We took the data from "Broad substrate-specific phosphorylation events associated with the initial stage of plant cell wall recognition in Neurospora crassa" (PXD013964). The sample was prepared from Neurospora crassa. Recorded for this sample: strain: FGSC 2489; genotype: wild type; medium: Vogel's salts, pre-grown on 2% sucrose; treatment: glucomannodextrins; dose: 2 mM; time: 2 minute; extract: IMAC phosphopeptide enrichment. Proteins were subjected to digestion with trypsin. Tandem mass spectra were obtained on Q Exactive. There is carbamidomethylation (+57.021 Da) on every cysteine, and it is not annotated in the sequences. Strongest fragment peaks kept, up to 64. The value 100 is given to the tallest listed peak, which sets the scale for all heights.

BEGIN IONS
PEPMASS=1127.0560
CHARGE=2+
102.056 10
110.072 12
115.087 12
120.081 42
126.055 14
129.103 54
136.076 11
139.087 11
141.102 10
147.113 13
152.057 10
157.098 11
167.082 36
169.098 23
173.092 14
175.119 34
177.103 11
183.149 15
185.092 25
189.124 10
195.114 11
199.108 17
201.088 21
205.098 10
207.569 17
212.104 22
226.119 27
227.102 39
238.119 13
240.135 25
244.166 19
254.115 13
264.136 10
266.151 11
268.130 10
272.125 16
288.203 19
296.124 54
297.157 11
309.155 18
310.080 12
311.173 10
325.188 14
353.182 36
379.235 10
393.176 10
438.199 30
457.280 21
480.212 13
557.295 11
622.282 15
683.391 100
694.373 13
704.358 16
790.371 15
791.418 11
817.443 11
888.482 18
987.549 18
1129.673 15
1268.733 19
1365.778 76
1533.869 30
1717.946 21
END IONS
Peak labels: 175.119 (y1 +R); 288.203 (y2 +I); 704.358 (y6); 817.443 (y7 +L); 888.482 (y8 +A); 987.549 (y9 +V); 1268.733 (y12 +PAI); 1365.778 (y13 +P); 683.391 (y13²⁺); 1533.869 (y15 +PA); 1717.946 (y17 +PS); 310.080 (b3 +AAS[+79.9663]); 212.104 (b3-H3PO4); 309.155 (b4-H3PO4); 438.199 (b5-H3PO4); 622.282 (b7-H3PO4); 790.371 (b9-H3PO4); 115.087 (a2); 266.151 (internal PAP); 353.182 (internal PSPA); 379.235 (internal PPAI); 102.056 (Imm-E)
Ranked matches:
* AAS[+79.9663]PEPSPAPPAIVALSAEEIR	strong
Elemental formula: C96H158N25O35P
Precursor error: -5.1 ppm
Protein match: S-adenosyl-L-methionine-dependent methyltransferase (NCU04909, Q7S3V8)
Taxon: Neurospora crassa
Neutral mass: 2252.097 Da
Order taken from the database: A1-S3, P4-E5, P6-S7, P8-A9, P11-I13, S17-E20